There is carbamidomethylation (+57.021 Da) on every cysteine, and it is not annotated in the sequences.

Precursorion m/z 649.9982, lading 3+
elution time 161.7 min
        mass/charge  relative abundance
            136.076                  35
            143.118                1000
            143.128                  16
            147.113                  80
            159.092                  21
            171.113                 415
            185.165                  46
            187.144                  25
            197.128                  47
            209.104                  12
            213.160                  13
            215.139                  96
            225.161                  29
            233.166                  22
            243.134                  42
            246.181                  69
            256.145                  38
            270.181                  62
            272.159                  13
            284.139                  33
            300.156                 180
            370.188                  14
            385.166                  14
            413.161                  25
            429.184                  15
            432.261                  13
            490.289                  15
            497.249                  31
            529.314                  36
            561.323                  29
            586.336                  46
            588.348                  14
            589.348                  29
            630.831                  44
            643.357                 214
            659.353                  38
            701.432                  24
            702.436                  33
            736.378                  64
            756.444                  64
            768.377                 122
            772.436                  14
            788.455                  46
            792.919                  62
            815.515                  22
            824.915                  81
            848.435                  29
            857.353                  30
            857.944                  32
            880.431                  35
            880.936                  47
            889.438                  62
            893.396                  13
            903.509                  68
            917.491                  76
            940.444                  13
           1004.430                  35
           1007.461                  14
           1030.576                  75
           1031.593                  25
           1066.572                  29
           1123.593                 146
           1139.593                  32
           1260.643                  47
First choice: LEIGM[+15.9949]AHGYFIGNPWVK, high, 95%
Mods: oxidation on M5
Formula: C92H134N22O23S
Theoretical neutral mass: 1946.9713 Da
Error: +0.8 ppm
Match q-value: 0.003
Specificity: one end was not made by the enzyme
Residues the ladder does not order: L1-E2, I3-H7, Y9-G12
Fragment ions:
136.076,Y immonium
147.113,y1
159.092,W immonium
215.139,a2
243.134,b2
246.181,y2
300.156,int(EIG)
413.161,int(GM[+15.9949]AH)
432.261,y3
497.249,int(NPWV)
529.314,y4
643.357,y5
768.377,b7
1123.593,y9

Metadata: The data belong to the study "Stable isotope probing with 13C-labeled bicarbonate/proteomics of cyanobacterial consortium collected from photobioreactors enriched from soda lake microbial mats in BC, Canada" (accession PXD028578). Taxon: Phormidium sp. OSCR. Experimental condition: material: cell pellet; treatment: 13C-bicarbonate (2% 13C); setting: stirred photobioreactor, 16:8 h light:dark. Cleavage enzyme: trypsin. The fragmentation method was HCD, and the measurements were made on Q Exactive.